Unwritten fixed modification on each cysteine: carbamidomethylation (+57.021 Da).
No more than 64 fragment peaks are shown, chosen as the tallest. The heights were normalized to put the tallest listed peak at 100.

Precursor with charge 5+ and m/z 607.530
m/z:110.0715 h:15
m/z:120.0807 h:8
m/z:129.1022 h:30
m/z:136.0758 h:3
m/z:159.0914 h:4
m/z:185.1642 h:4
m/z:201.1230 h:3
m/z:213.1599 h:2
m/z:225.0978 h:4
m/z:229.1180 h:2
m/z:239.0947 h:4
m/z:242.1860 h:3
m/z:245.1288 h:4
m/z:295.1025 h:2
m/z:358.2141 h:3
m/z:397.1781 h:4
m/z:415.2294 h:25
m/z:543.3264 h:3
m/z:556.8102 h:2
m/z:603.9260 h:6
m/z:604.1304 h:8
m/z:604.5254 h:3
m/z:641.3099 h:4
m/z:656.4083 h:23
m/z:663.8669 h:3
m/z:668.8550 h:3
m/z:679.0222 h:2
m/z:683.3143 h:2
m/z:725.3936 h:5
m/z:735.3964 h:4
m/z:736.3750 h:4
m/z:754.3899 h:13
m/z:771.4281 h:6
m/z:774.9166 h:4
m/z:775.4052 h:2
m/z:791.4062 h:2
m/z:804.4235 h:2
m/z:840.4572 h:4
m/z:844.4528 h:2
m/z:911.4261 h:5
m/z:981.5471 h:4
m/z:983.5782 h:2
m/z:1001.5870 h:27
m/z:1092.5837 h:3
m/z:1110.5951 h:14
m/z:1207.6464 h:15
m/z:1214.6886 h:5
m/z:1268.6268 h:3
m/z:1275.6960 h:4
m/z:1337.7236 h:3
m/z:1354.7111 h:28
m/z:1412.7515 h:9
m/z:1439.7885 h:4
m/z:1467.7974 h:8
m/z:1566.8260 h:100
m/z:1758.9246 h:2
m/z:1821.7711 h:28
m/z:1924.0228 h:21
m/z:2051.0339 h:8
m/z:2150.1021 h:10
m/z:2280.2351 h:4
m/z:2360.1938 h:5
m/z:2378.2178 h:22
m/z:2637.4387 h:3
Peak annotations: y4 at 415.2294; y5 at 543.3264; y6 at 656.4083; y7 at 771.4281; y9 at 983.5782; y11 at 1275.6960; y12 at 1412.7515; y13^2 at 735.3964; y14 at 1566.8260; y15^2 at 840.4572; y17 at 1924.0228; y20 at 2280.2351; y23 at 2637.4387; b2 at 225.0978; b4 at 397.1781; b6 at 641.3099; b7 at 754.3899; b9 at 981.5471; b10 at 1110.5951; b11 at 1207.6464; b12 at 1354.7111; b13 at 1467.7974; b16 at 1758.9246; b18 at 2051.0339; b19 at 2150.1021; b21 at 2378.2178; y1-18 at 129.1022; y14-18^2 at 774.9166; y14-17^2 at 775.4052; y26-18^2 at 1439.7885; b7-18 at 736.3750; b10-18 at 1092.5837; b12-18^2 at 668.8550; b13-18^2 at 725.3936; b21-18 at 2360.1938; parent-18^5 at 603.9260; parent-17^5 at 604.1304; int VL-28 at 185.1642; int VE-28 at 201.1230; int VL at 213.1599; int VE at 229.1180; int LK at 242.1860; int PF at 245.1288; int PFL at 358.2141; int PGHYEV at 683.3143; imm H at 110.0715; imm F at 120.0807; imm Y at 136.0758
Peptide: HSATPFLKVEPFLPGHYEVLDLKPNGK (0.99)
PTMs: none
Calculated monoisotopic mass: 3032.6124 Da
Matched intensity: 83%
Cleavages seen: 18 of 26
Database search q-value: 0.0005
Taxon: Homo sapiens
Residues whose order the peaks leave open: H1-S2, A3-T4, P5-F6, K8-V9, Y17-E18, P24-K27

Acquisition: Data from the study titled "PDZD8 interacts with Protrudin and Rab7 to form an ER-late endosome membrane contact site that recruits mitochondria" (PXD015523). In terms of species, the sample is from Homo sapiens. Enzyme used for proteolysis: trypsin. Source instrument: Q Exactive Plus. Fragment m/z values are singly charged equivalents where a charge could be assigned, and as recorded otherwise.